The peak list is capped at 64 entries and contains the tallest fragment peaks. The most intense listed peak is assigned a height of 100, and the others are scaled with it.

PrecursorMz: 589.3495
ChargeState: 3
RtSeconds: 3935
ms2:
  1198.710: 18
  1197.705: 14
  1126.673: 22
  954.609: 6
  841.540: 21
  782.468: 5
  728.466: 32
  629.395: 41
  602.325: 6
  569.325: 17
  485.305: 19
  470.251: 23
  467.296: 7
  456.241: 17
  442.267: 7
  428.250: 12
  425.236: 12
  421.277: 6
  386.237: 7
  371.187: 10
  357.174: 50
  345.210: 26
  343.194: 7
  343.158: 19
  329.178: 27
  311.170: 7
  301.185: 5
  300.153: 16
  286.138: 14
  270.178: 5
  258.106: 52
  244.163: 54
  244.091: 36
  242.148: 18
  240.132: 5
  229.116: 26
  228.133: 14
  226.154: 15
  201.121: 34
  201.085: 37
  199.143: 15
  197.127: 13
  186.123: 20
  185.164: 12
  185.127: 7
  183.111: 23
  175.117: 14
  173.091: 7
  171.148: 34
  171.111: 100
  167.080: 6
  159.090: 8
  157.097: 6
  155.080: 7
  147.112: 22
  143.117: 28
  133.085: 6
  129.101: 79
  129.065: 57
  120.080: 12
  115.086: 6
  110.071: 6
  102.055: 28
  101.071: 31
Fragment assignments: 102.055 is imm E; 129.101 is y1-H2O; 143.117 is a2; 147.112 is y1; 171.111 is b2; 226.154 is y2-H2O; 228.133 is internal VAG; 242.148 is b3; 244.091 is internal AGD; 244.163 is y2; 258.106 is internal GAE; 270.178 is internal VVA; 286.138 is internal GDI; 300.153 is internal AEV; 343.158 is internal VAGD; 343.194 is a4; 345.210 is y3; 357.174 is internal GAEV; 371.187 is b4; 386.237 is internal GKVT; 421.277 is y8^2; 569.325 is b6; 629.395 is y6; 728.466 is y7; 841.540 is y8; 1126.673 is y11; 1197.705 is y12; 1198.710 is y12 13C
Suggested sequence: IGAEVVAGDILVGKVTPK, 99%
Mods: none
Explained intensity: 59%
Cleavages seen: 11 of 17
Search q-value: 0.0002
Protein match: DNA-directed RNA polymerase subunit beta (rpoB, Q9L0L0)
Observed mass: 1765.027 Da
Order not fixed by the main ion series: I1-G2, G8-I10, G13-V15

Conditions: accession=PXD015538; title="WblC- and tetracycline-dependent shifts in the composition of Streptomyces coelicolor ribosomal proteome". Sample origin: Streptomyces coelicolor A3(2). YEME cultures treated with 0.25 µg/ml tetracycline for 2 h; 70S ribosomes purified by sucrose gradient, urea denatured, reduced, alkylated, trypsin digested, C18 cleaned; nanoLC C18 100 min gradient, Q Exactive HCD, label-free quantification in MaxQuant. Conditions of this sample: strain: A3(2); material: 70S ribosome fraction; genotype: wild type; treatment: untreated. Proteins were digested with trypsin. The instrument in this experiment was Q Exactive; ions were fragmented by HCD.